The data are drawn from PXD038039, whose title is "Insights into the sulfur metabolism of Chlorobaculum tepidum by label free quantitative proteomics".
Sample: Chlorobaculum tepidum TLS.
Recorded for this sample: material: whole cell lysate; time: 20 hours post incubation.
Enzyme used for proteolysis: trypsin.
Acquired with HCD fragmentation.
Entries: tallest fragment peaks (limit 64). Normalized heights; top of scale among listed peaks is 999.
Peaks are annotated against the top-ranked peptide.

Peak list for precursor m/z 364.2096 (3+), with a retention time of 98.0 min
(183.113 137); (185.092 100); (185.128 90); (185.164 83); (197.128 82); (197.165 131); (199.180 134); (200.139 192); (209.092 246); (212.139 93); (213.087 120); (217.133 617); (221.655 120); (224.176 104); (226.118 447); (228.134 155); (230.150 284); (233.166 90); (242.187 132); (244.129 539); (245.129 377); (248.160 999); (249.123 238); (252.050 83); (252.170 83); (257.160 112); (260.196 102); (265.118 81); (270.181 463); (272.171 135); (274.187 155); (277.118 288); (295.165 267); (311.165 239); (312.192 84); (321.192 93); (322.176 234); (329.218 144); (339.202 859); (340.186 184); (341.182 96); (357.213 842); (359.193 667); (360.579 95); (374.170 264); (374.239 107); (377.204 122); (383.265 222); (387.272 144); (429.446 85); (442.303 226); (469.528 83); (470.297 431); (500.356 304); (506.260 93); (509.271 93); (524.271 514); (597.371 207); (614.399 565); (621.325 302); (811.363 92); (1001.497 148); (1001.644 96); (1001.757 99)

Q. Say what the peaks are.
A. 248.160 = y2 | 339.202 = b3-H2O | 357.213 = b3 | 359.193 = y3-H2O | 217.133 = int PF-CO | 244.129 = b2 | 524.271 = y4 | 226.118 = b2-H2O | 470.297 = b4 | 245.129 = int PF | 621.325 = y5 | 277.118 = int FE | 230.150 = y2-H2O | 374.170 = int PFE | 311.165 = y5^2+ | 249.123 = int FE-CO | 442.303 = a4 | 340.186 = b3-NH3 | 329.218 = a3 | 242.187 = int KL | 377.204 = y3 | 506.260 = y4-H2O

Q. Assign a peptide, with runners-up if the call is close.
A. DKLIPFETK (secure, 99%)

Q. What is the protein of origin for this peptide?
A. Protein translocase subunit SecA (secA, Q8KD18), residues 55 to 63.